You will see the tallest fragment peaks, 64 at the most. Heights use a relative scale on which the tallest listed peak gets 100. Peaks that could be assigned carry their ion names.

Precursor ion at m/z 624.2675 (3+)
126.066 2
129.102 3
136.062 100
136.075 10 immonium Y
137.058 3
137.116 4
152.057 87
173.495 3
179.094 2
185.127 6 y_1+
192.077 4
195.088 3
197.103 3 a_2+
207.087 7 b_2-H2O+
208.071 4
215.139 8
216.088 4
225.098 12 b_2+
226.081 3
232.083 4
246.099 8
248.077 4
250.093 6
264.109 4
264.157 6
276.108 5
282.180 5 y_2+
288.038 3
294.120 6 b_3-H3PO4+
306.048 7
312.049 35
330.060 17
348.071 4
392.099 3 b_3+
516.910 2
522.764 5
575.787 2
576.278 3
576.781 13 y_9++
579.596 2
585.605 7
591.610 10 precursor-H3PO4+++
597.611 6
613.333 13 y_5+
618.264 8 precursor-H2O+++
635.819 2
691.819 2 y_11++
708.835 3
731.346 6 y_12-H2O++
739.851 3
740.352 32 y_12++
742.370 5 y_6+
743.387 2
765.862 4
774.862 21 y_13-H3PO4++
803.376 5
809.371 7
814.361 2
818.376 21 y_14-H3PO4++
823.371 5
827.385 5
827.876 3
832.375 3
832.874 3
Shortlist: {"HSS(+79.97)PTEER(+10.01)DEPAYPR(+10.01)": "99%"}
Modifications: phosphorylation on S3, a heavy SILAC label on R8 and a heavy SILAC label on R15 | Explained intensity: 31% | Source protein: Mitogen-activated protein kinase kinase kinase 4 (MAP3K4, Q9Y6R4) | Residues: 1250-1264 | Organism: Homo sapiens | Precursor neutral mass: 1869.781 Da | Residues the ladder does not order: H1-S2, T5-E6, E7-D9, P11-Y13

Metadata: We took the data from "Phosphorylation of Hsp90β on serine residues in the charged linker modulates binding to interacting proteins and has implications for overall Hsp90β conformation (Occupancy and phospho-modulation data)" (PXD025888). Species: Homo sapiens. Data were collected on Orbitrap Fusion.